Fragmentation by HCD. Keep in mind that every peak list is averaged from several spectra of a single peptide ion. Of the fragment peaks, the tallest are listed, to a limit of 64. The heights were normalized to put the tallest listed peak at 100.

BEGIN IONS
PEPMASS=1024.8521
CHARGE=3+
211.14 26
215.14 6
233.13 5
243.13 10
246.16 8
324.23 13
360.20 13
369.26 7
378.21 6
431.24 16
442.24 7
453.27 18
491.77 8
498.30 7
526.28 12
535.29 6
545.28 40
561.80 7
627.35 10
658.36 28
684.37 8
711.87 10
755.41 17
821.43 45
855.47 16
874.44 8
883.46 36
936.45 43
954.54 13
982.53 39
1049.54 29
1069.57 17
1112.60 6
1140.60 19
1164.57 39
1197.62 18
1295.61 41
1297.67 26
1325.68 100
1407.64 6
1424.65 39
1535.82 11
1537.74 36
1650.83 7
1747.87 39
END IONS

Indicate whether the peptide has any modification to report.
No, none.

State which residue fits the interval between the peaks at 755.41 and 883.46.
They sit 128.05 apart, and that matches glutamine (Q) (residue mass 128.06).

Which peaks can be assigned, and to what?
y2 +AR = 246.16, y3 +N = 360.20, y4 +A = 431.24, y5 +N = 545.28, y6 +L = 658.36, y7 +Y = 821.43, y8 +D = 936.45, y9 +L = 1049.54, y10 +D = 1164.57, y11 +M = 1295.61, y12 +E = 1424.65, y13 +L = 1537.74, y14 +I = 1650.83, y15 +P = 1747.87, y15(2+) = 874.44, b3 +RLV = 369.26, b4 +E = 498.30, b5 +E = 627.35, b6 +G = 684.37, b7 +A = 755.41, b7(2+) = 378.21, b8 +Q = 883.46, b8(2+) = 442.24, b9 +V = 982.53, b9(2+) = 491.77, b10 +S = 1069.57, b10(2+) = 535.29, b11 +A = 1140.60, b12 +G = 1197.62, b13 +Q = 1325.68, b14(2+) +P = 711.87, b15 +I = 1535.82, b10-18(2+) = 526.28, b11-18(2+) = 561.80, a8 = 855.47, a9 = 954.54, a11 = 1112.60, a13 = 1297.67, internal PI = 211.14, internal LE-28 = 215.14, internal LE = 243.13, internal PIL = 324.23, internal PILE = 453.27

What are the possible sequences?
#1 RLVEEGAQVSAGQPILEMDLDYLNANAR - 0.99

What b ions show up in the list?
b3, b4, b5, b6, b7, b8, b9, b10, b11, b12, b13, b14 and b15.

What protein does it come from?
PTS system N-acetylglucosamine-specific EIICBA component (nagE, P09323), residues 584 to 611.

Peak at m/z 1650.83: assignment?
That peak, m/z 1650.83, is y14: the last 14 residues (ILEMDLDYLNANAR), charge 1+.

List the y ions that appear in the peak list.
y2, y3, y4, y5, y6, y7, y8, y9, y10, y11, y12, y13, y14 and y15.